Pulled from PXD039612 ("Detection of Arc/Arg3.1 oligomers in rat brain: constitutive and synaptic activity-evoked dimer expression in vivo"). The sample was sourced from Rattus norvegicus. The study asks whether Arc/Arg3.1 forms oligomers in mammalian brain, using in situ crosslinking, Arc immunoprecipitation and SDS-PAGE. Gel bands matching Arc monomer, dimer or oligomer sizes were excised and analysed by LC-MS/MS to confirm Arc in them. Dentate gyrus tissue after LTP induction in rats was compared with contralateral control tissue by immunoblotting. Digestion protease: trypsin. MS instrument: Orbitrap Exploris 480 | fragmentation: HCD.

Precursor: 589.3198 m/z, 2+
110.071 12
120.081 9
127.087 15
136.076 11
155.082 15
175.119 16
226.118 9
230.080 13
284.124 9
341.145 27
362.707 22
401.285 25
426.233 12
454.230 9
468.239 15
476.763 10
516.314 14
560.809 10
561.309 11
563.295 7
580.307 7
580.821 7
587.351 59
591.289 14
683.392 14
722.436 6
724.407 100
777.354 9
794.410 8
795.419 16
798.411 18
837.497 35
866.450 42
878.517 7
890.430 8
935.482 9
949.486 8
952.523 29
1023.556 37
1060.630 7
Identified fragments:
175.119 → y1 +R
401.285 → y3 +LL
516.314 → y4 +D
587.351 → y5 +A
724.407 → y6 +H
362.707 → y6^2
837.497 → y7 +L
952.523 → y8 +D
476.763 → y8^2
1023.556 → y9 +A
560.809 → y10^2 +P
155.082 → b2 +GP
226.118 → b3 +A
341.145 → b4 +D
454.230 → b5 +L
591.289 → b6 +H
777.354 → b8 +AD
890.430 → b9 +L
935.482 → y8-17
127.087 → a2
426.233 → a5
563.295 → a6
580.307 → parent-18^2
284.124 → int PAD
110.071 → H immonium
561.309 → y10^2 13C
Candidate: GPADLHADLLR [99%]
PTMs: none
Theoretical neutral mass: 1176.6251 Da
Mass error: -0.1 ppm
Share of listed intensity explained: 74%
Cleavages seen: 10 of 10
Taxon: Rattus norvegicus